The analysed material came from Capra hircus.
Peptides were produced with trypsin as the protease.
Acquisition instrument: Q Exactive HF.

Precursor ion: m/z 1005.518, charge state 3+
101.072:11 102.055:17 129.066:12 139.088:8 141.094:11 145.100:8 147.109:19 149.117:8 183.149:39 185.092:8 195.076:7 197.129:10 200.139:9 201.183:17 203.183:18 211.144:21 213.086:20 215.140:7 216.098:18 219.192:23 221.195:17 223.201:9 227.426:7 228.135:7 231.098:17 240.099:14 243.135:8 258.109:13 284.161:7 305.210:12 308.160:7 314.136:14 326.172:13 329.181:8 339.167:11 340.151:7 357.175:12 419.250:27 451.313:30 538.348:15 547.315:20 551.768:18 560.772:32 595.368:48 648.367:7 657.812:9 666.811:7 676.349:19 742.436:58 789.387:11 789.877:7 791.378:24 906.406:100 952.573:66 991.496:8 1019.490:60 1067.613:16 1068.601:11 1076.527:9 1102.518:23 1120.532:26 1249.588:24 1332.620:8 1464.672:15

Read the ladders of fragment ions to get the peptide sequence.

The precursor is at m/z 1005.518, its charge is 3+, and its neutral mass is 3013.532 Da.

In the y series, reading runs from the C-terminus and begins at water plus a proton (19.018):
y1 451.313: +432.295 = K(+304.21)
y2 538.348: +87.035 = S
y3 595.368: +57.020 = G
y4 742.436: +147.068 = F
y6 952.573: +210.137 = possibly L/I + P (order not shown)
y7 1067.613: +115.040 = D
Last y -> MH+ (whole peptide): 1946.93 = an unassigned stretch

b ladder, read from the N-terminal end, beginning with a proton (1.007):
b1 419.250: +418.243 = N with the terminal +304.21
b2 547.315: +128.065 = Q
b3 676.349: +129.034 = E
b4 791.378: +115.029 = D
b5 906.406: +115.028 = D
b6 1019.490: +113.084 = L/I
b7 1120.532: +101.042 = T
b8 1249.588: +129.056 = E
b10 1464.672: +215.084 = possibly N + T, or Q + S (order not shown)

The complement of y 1067.613 lies 483.26 from b 1464.672: an unassigned stretch

That gives (itraq8)-NQEDDLTE[215.084][483.26]D[210.137]FGSK(itraq8); these steps do not settle the rest. L = Leu or Ile.

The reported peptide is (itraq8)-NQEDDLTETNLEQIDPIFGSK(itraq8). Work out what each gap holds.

- TN: calculated 215.091, observed 215.084
- LEQI: calculated 483.269, observed 483.26
- PI: calculated 210.137, observed 210.137
Calculated mass 3013.534 Da; observed 3013.532 Da.

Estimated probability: 99%
Peaks accounted for:
* 451.313 = y1+
* 538.348 = y2+
* 595.368 = y3+
* 742.436 = y4+
* 952.573 = y6+
* 1067.613 = y7+
* 419.250 = b1+
* 547.315 = b2+
* 676.349 = b3+
* 791.378 = b4+
* 906.406 = b5+
* 1019.490 = b6+
* 1120.532 = b7+
* 1249.588 = b8+
* 1464.672 = b10+
* 1102.518 = b7-H2O+
* 1332.620 = b9-H2O+
* 648.367 = a3+
* 991.496 = a6+
* 183.149 = internal PI-CO
* 185.092 = internal DP-CO
* 197.129 = internal LT-H2O
* 200.139 = internal NL-CO
* 211.144 = internal PI
* 213.086 = internal DP
* 215.140 = internal LT
* 216.098 = internal TN
* 228.135 = internal NL
* 231.098 = internal TE
* 240.099 = internal QE-H2O
* 243.135 = internal LE
* 258.109 = internal QE
* 326.172 = internal IDP
* 329.181 = internal TNL
* 339.167 = internal NLE-H2O
* 357.175 = internal NLE
* 101.072 = immonium Q
* 102.055 = immonium E
* 305.210 = intact tag